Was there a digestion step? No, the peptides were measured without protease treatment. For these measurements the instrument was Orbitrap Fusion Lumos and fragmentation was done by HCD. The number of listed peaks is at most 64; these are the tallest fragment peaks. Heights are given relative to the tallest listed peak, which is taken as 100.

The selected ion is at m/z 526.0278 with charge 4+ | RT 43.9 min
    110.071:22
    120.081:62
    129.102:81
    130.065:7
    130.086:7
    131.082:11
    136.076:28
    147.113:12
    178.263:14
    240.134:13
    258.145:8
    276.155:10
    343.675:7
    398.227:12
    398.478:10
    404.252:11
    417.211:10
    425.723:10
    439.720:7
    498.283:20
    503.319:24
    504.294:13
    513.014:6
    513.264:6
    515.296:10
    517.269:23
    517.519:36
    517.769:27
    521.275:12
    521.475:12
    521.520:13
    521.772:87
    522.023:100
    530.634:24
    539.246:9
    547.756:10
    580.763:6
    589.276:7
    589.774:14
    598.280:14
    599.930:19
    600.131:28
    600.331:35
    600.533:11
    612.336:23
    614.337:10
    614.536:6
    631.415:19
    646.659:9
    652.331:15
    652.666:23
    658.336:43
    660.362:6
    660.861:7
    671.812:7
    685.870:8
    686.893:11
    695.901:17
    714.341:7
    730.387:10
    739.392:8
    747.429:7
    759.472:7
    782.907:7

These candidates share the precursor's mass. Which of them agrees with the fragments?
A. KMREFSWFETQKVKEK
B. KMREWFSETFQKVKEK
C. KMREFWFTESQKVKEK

Candidate B, KMREWFSETFQKVKEK. Matches (b and y ions) = 9 for A, 15 for B and 12 for C.

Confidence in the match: secure, 99%
Matched peaks: 120.08: immonium F, 129.10: y1-H2O, 130.09: y1-NH3, 147.11: y1, 258.15: y2-H2O, 276.16: y2, 404.25: y3, 439.72: b6^2, 503.32: y4, 504.29: y8^2, 521.52: parent-H2O^4, 521.77: parent-NH3^4, 522.02: parent-NH3^4 13C, 539.25: b8-NH3^2, 547.76: b8^2, 589.28: b9-H2O^2, 589.77: b9-NH3^2, 598.28: b9^2, 612.34: y10^2, 631.42: y5, 652.33: b15^3, 652.67: b15^3 13C, 658.34: y15^3, 671.81: b10^2, 685.87: y11^2, 714.34: b5-NH3, 759.47: y6